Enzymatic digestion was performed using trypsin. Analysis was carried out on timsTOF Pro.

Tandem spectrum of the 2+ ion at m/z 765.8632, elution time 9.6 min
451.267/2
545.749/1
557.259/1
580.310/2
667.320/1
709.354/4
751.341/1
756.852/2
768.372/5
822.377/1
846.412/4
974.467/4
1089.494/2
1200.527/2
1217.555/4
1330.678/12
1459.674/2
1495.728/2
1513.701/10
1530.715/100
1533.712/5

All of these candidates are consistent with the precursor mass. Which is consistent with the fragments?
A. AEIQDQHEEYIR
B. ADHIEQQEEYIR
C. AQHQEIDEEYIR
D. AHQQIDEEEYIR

A; AEIQDQHEEYIR.

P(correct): 99%
Annotated peaks: y3 at 451.27, b5 at 557.26, y4 at 580.31, y5 at 709.35, precursor-H2O(2+) at 756.85, b7 at 822.38, y6 at 846.41, y7 at 974.47, y8 at 1089.49, y9-NH3 at 1200.53, y9 at 1217.56, y11 at 1459.67, precursor at 1530.72